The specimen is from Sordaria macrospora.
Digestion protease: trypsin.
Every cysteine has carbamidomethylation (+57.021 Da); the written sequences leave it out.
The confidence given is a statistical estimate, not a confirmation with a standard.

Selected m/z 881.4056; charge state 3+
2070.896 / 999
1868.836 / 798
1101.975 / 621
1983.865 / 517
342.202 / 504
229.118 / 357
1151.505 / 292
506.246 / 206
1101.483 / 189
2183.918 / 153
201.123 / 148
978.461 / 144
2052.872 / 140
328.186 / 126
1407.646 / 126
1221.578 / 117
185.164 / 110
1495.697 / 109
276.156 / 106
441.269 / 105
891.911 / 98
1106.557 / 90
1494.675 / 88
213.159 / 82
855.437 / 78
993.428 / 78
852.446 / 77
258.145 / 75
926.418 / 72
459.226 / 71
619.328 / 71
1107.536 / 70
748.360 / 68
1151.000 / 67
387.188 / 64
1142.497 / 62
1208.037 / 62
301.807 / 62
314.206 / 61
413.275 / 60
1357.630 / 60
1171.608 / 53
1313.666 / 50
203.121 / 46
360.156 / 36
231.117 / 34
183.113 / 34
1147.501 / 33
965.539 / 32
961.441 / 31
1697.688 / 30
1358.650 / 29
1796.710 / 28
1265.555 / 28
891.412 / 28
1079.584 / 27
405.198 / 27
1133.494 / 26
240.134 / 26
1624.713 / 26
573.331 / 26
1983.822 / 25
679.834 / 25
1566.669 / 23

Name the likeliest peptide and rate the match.
IDIVMSN(deam)SGTESWDKTEEITEEK (prob. 95%)

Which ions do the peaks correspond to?
- 2070.896: y18
- 1868.836: y16
- 1983.865: y17
- 342.202: b3
- 229.118: b2
- 506.246: y4
- 1101.483: y19²⁺
- 2183.918: y19-H2O
- 201.123: a2
- 978.461: y8
- 2052.872: y18-H2O
- 328.186: DIV internal
- 1407.646: y11
- 1221.578: y10
- 185.164: IV-CO internal
- 276.156: y2
- 441.269: b4
- 1106.557: y9
- 1494.675: y12
- 213.159: IV internal
- 258.145: y2-H2O
- 926.418: y16-NH3²⁺
- 459.226: DIVM internal
- 619.328: y5
- 1151.000: y20²⁺
- 387.188: y3-H2O
- 1142.497: y20-NH3²⁺
- 314.206: a3
- 413.275: a4
- 203.121: VM-CO internal
- 231.117: VM internal
- 961.441: y8-NH3
- 891.412: y15²⁺
- 405.198: y3

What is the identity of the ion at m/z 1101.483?
What appears at m/z 1101.483 is y19²⁺, namely the last 19 residues (MSNSGTESWDKTEEITEEK), charge 2+.

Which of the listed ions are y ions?
y2, y3, y4, y5, y8, y9, y10, y11, y12, y15, y16, y17, y18, y19 and y20.

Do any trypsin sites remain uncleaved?
No cut occurred after K15, so the count is 1.

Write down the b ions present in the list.
b2, b3 and b4.